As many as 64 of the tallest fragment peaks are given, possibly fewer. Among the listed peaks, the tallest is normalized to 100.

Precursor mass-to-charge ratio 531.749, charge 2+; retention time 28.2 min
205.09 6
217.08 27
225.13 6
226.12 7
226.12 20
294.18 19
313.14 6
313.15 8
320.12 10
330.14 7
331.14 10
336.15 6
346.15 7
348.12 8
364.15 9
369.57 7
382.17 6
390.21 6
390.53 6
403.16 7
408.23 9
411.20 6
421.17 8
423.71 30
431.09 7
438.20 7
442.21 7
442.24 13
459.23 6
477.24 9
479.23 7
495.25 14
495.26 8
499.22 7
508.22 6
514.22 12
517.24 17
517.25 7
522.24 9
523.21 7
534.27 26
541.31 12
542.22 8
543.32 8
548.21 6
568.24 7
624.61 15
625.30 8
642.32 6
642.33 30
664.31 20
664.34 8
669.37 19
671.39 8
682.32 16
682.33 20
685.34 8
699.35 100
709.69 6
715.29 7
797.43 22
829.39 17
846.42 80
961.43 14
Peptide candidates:
#1 TDFGFSNKF - 99%
Mods: none
Chemical formula: C50H67N11O15
Monoisotopic mass: 1061.4818 Da
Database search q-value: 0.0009
Peak assignments: 699.35 y6, 846.42 y7, 423.71 y7(2+), 642.33 y5, 217.08 b2, 294.18 y2, 829.39 y7-17, 682.32 y6-17, 961.43 y8, 495.25 y4, 320.12 int DFG, 364.15 b3, 408.23 y3, 477.24 y4-18, 421.17 b4, 625.30 y5-17, 313.15 y5-17(2+), 403.16 b4-18, 568.24 b5, 346.15 b3-18, 336.15 a3, 390.21 y3-18

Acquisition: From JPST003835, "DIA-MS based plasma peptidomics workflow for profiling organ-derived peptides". The analysed material came from Mus musculus. The sample: material: plasma; extract: endogenous peptide extract. Measurement was carried out with no protease digestion. The spectra were recorded on timsTOF HT.